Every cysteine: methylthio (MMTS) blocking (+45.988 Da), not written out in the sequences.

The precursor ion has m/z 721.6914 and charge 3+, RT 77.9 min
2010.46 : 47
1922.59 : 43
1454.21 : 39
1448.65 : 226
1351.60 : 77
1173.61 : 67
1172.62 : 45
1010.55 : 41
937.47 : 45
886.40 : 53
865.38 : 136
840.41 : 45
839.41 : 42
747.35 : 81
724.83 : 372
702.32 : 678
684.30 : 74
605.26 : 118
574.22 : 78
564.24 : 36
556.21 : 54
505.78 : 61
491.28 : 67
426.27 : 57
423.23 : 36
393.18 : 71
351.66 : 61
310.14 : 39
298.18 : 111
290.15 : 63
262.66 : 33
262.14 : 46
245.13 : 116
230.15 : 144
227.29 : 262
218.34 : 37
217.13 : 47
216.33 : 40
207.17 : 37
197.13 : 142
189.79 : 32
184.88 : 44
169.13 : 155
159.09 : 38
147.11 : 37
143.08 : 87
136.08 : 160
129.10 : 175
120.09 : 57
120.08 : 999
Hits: {"AAFPVTKPPGANFYPPDMDK": 0.99}
Modified residues: none
Monoisotopic mass: 2162.0507 Da
Precursor error: +0.8 ppm
Matched intensity: 77%
Bond coverage: 11 of 19
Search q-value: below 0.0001
Precursor neutral mass: 2162.052 Da
Residues whose order the peaks leave open: P4-V5, T6-K7, P9-F13, P16-D17
Annotation: y_1 147.11; y_2 262.14; y_3 393.18; y_5 605.26; y_6 702.32; y_6 2+ 351.66; y_7 865.38; y_12 1351.60; y_13 1448.65; y_13 2+ 724.83; y_15 2+ 839.41; y_17 2+ 937.47; b_2 143.08; b_3 290.15; y_1-H2O 129.10; y_6-H2O 684.30; internal PV-CO 169.13; internal PV 197.13; internal FP-CO 217.13; internal TK 230.15; internal FP 245.13; internal PVT 298.18; internal PPD 310.14; internal PVTK 426.27; internal PPDMD 556.21; imm. F 120.08; imm. Y 136.08

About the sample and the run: The biological material was derived from Arabidopsis thaliana. The sample: strain: Col-0; material: seedlings, 7-day-old; extract: streptavidin pull-down of biotinylated proteins, on-bead trypsin digest. The proteins underwent trypsin digestion. Fragmentation was carried out by HCD, with Orbitrap Exploris 480 as the instrument.